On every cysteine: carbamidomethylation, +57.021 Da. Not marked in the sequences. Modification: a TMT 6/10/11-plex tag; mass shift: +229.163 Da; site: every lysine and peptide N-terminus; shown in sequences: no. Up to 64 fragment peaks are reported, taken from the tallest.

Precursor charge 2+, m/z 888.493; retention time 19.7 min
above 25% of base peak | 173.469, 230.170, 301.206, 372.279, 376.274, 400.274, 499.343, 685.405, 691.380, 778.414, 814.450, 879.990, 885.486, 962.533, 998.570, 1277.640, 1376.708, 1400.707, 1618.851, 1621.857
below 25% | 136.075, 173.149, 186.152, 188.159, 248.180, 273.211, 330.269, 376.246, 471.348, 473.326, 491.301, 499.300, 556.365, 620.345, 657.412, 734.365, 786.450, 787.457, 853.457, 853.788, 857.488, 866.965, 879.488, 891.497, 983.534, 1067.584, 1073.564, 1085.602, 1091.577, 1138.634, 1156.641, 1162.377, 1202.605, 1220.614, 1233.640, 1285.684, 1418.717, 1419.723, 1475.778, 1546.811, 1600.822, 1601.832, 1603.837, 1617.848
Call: AVVGEEALSAEDK
Assignment confidence: 99%
Alternatives: nothing close
PTMs: only the fixed ones
Chemical formula: C71[13C]8H132N16[15N]2O27
Calculated mass: 1774.9718 Da
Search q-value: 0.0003
Organism: Chaetomium thermophilum
Order not fixed by the main ion series: none
Fragment matches: intact tag 230.170 | a1 273.211 | b1 301.206 | a2 372.279 | y1 376.274 | b2 400.274 | a3 471.348 | y2 491.301 | b3 499.343 | b4 556.365 | y3 620.345 | a5 657.412 | b5 685.405 | y4 691.380 | y5 778.414 | a6 786.450 | b6 814.450 | a7 857.488 | precursor-H2O^2+ 879.488 | precursor-H2O^2+ isotope 879.990 | b7 885.486 | y6 891.497 | y7 962.533 | b8 998.570 | b9-H2O 1067.584 | y8-H2O 1073.564 | b9 1085.602 | y8 1091.577 | b10-H2O 1138.634 | b10 1156.641 | y9-H2O 1202.605 | y9 1220.614 | y10 1277.640 | b11 1285.684 | y11 1376.708 | b12 1400.707 | y12 1475.778

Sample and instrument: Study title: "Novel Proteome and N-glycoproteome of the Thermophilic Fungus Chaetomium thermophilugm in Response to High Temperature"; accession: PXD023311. Taxonomy: Thermochaetoides thermophila. Conditions of this sample: strain: CGMCC 3.17990; material: mycelium; medium: CCM medium; time: 3 days growth; temperature: 30, 50 and 55 °C mixed in one TMT set; fraction: 1. The enzyme used for digestion was trypsin. Spectra from Q Exactive Plus, fragmentation method HCD.